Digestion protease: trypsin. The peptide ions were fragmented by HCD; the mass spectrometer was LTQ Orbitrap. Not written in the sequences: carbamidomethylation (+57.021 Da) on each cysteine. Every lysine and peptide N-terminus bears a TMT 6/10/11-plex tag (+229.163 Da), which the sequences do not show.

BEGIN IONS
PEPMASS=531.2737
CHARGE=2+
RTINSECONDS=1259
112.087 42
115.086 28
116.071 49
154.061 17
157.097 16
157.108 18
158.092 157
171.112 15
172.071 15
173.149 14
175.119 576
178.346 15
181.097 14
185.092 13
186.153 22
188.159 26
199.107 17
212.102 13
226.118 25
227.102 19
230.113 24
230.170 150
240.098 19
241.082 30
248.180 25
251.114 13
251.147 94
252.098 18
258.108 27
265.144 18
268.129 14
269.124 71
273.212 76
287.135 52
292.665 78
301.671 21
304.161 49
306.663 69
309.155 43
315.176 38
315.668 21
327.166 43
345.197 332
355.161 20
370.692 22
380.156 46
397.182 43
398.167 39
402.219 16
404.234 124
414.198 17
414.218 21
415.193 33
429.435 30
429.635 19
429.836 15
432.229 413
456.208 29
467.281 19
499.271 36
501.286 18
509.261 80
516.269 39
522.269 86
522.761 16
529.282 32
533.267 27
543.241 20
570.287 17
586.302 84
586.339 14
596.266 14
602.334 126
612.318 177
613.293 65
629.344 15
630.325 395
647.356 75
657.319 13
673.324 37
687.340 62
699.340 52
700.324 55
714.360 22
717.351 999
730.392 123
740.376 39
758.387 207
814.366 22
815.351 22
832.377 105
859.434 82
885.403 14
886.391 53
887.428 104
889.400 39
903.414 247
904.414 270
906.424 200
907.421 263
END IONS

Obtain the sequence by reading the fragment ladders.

The uncharged mass of the precursor at m/z 531.2737 (2+) is 1060.533 Da.

y series (read from the C-terminus; start 19.018, water plus a proton):
y1 175.119: +156.101 = R
y2 304.161: +129.042 = E
y4 533.267: +229.106 = a mass that would fit Q + T
y6 717.351: +184.084 = a mass that would fit P + S
From: last y ion; to: whole peptide (MH+); difference: 344.19 = D with the terminal +229.16

b ladder from the N-terminus, baseline proton = 1.007:
b1 345.197: +344.190 = D with the terminal +229.16
b2 432.229: +87.032 = S
b3 529.282: +97.053 = P
b4 630.325: +101.043 = T
b5 758.387: +128.062 = Q
b6 887.428: +129.041 = E
Interval from the last b ion to the full peptide (MH+ less H2O): 156.10 = R

The matching sequence is DSPTQER, which has a calculated mass of 1060.535 Da.

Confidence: 99%
Fragment annotation:
Imm-R-NH3 112.087
int SP-CO 157.097
y1-H2O 157.108
y1-NH3 158.092
int PT-CO 171.112
y1 175.119
int PT-H2O 181.097
int SP 185.092
int PT 199.107
int TQ-H2O 212.102
int TQ 230.113
intact tag 230.170
int QE-H2O 240.098
int QE 258.108
y2-NH3 287.135
y2 304.161
int PTQ-H2O 309.155
int PTQ 327.166
b1 345.197
a2 404.234
int SPTQ 414.198
b2-H2O 414.218
y3-NH3 415.193
b2 432.229
int PTQE 456.208
a3 501.286
precursor-H2O++ 522.269
precursor-NH3++ 522.761
b3 529.282
y4 533.267
a4 602.334
b4-H2O 612.318
y5-NH3 613.293
b4 630.325
y6-H2O 699.340
y6-NH3 700.324
y6 717.351
a5 730.392
b5-H2O 740.376
b5 758.387
a6 859.434
b6 887.428